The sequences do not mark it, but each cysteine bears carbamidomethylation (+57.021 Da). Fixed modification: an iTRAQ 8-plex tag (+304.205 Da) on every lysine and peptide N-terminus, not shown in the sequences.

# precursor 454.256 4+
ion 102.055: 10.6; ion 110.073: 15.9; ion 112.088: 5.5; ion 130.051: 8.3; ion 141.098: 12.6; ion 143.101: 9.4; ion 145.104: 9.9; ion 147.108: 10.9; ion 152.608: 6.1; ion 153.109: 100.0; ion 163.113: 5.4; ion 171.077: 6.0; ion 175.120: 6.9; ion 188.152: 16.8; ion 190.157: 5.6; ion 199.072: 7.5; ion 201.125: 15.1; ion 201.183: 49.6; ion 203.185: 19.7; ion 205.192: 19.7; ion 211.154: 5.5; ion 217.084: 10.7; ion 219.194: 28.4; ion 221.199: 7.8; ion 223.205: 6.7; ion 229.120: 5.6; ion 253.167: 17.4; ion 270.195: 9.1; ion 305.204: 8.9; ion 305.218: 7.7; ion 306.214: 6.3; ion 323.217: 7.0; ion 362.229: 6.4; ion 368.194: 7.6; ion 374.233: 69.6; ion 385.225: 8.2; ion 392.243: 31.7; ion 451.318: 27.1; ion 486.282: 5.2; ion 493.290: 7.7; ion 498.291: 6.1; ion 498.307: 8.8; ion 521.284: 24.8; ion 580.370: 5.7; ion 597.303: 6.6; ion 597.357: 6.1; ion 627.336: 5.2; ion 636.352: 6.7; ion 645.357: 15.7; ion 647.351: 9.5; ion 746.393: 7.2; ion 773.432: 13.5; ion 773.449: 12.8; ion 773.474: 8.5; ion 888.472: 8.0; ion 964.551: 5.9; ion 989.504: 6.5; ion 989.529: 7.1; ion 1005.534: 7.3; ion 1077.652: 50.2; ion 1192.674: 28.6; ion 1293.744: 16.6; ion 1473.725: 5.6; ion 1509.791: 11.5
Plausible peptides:
* SETDLRVEEK (98%)
Molecular formula: C63[13C]14H132N20[15N]2O27; Calculated mass: 1813.0043 Da; Bonds covered: 6 of 9; Order not shown by the fragments: L5-E8
Ions assigned:
Imm-E	102.055
Imm-R-NH3	112.088
b1	392.243
y1	451.318
a2	493.290
b2	521.284
y2	580.370
b6-NH3	989.529
y6	1077.652
y7	1192.674
y8	1293.744

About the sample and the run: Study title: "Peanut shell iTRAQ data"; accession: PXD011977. Species of origin: Arachis hypogaea. Sample conditions: run type: fraction series; material: shell; extract: high-pH reversed-phase peptide fraction; itraq channels: mixed treatment conditions. For digestion, trypsin was used. Data acquired on TripleTOF 5600.